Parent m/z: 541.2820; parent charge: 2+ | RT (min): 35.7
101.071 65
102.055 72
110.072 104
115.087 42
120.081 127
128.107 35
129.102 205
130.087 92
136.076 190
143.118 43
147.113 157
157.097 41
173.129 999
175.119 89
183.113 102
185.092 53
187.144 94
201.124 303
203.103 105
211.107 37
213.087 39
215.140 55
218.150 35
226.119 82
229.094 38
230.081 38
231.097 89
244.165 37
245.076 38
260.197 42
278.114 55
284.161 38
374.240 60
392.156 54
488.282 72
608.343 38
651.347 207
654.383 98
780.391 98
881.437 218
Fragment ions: a(2) at 173.129 | b(2) at 201.124 | y(7) at 881.437 | y(5) at 651.347 | y(1)-18 at 129.102 | imm. Y at 136.076 | y(1) at 147.113 | int. TE-28 at 203.103 | b(2)-18 at 183.113 | y(6) at 780.391 | int. LT-28 at 187.144 | y(1)-17 at 130.087 | int. TE at 231.097 | imm. E at 102.055 | y(4) at 488.282 | y(3) at 374.240 | int. YN at 278.114 | int. LT at 215.140 | int. YNN at 392.156 | y(2) at 260.197 | int. TE-18 at 213.087 | b(3)-18 at 284.161 | int. NN at 229.094
Suggested sequence: SLTEYNNLK
Match probability: 99%
Chemical formula: C47H76N12O17; Calculated mass: 1080.5451 Da; Precursor mass error: +4.0 ppm; Matched intensity: 77%; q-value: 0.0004; Precursor neutral mass: 1080.549 Da; Order not shown by the fragments: S1-L2

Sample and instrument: The material is from Drosophila melanogaster. Digested with trypsin. Fragment spectra were generated by HCD and measured on Q Exactive.